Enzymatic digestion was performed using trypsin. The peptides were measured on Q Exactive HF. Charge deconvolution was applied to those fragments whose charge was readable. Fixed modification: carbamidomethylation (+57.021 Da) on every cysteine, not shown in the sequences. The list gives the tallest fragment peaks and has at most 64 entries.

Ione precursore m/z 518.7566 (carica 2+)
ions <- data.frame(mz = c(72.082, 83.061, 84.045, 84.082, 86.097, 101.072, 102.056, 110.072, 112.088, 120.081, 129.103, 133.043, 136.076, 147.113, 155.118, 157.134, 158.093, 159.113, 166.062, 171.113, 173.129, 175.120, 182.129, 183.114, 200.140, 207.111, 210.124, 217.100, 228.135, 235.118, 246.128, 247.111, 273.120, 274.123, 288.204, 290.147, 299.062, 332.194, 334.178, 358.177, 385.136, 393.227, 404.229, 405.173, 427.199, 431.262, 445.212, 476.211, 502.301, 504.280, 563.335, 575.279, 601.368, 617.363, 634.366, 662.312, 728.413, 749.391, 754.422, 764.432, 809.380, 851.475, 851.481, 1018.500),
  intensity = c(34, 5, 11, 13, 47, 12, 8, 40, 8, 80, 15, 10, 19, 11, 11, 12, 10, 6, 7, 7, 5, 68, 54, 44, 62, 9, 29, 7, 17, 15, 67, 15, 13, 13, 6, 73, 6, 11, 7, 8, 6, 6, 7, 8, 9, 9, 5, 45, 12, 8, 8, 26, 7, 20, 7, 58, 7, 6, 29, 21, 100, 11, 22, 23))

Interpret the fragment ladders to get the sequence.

The neutral mass of the precursor (m/z 518.7566, 2+) is 1035.499 Da.

y ladder (C-terminus first), start = water + proton (19.018):
y1 175.120: +156.102 = R
y2 290.147: +115.027 = D
y3 405.173: +115.026 = D
y4 476.211: +71.038 = A
y5 575.279: +99.068 = V
y6 662.312: +87.033 = S
y7 809.380: +147.068 = F
MH+ minus the last y ion: 227.13 = a gap that could be A + R, or L/I + N, or Q + V

Sequence with mass gaps: [227.13 Da]FSVADDR.

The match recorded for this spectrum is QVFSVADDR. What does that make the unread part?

227.13 = QV (calculated 227.127)
The whole peptide comes to 1035.499 Da, against 1035.499 measured.

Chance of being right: 0.99
Fragment assignments:
175.120,y1+
290.147,y2+
405.173,y3+
476.211,y4+
575.279,y5+
662.312,y6+
809.380,y7+
228.135,b2+
158.093,y1-NH3+
273.120,y2-NH3+
210.124,b2-H2O+
358.177,b3-NH3+
445.212,b4-NH3+
101.072,a1+
200.140,a2+
171.113,VA internal
334.178,VFS internal
72.082,immonium V
84.045,immonium Q-NH3
112.088,immonium R-NH3
120.081,immonium F